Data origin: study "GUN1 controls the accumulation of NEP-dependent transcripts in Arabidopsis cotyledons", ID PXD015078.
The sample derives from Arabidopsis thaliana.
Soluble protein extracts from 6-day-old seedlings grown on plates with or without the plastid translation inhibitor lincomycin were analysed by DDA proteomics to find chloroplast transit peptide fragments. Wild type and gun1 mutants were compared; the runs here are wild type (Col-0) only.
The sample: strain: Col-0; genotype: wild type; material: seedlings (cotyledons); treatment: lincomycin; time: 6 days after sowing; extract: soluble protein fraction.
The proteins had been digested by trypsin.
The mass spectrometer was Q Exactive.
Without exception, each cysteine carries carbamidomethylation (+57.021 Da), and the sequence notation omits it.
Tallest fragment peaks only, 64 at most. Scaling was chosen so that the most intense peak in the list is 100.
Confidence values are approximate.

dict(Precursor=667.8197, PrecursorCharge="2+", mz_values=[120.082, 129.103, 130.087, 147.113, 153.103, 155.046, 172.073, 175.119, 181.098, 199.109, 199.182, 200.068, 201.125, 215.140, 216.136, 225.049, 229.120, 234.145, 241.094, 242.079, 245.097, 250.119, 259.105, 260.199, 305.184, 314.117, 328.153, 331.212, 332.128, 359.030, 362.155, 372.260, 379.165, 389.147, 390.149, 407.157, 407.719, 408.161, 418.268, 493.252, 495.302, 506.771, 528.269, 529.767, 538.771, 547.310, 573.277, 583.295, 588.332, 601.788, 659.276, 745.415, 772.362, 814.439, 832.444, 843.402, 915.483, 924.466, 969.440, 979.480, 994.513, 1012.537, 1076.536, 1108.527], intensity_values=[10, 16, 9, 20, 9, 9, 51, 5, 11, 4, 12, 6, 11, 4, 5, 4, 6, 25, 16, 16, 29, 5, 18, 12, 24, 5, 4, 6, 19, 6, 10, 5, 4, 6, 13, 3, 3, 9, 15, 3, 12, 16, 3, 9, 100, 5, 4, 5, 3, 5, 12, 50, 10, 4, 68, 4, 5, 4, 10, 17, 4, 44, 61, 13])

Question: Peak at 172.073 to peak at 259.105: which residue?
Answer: The gap is 87.032, which matches serine (S), residue mass 87.032.

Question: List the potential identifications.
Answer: NGSPM[+15.9949]SPTEIASK
Match probability: 99%

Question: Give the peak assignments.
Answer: [(129.103, "y1-H2O"), (130.087, "y1-NH3"), (147.113, "y1"), (155.046, "b2-NH3"), (172.073, "b2"), (181.098, "internal PT-H2O"), (199.109, "internal PT"), (216.136, "y2-H2O"), (234.145, "y2"), (241.094, "b3-H2O"), (242.079, "b3-NH3"), (245.097, "internal PM[+15.9949]"), (259.105, "b3"), (305.184, "y3"), (314.117, "internal SPM[+15.9949]-H2O"), (328.153, "internal PTE"), (332.128, "internal SPM[+15.9949]"), (407.719, "y8-H2O²⁺"), (418.268, "y4"), (506.771, "y10-CH4SO²⁺"), (529.767, "y10-H2O²⁺"), (538.771, "y10²⁺"), (547.310, "y5"), (573.277, "y11-H2O²⁺"), (601.788, "y12-H2O²⁺"), (659.276, "internal PM[+15.9949]SPTE"), (745.415, "y7"), (814.439, "y8-H2O"), (832.444, "y8"), (915.483, "y9-CH4SO"), (979.480, "y9"), (1012.537, "y10-CH4SO"), (1076.536, "y10")]

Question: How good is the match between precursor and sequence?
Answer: The calculated m/z is 667.8165, so the error is +4.8 ppm.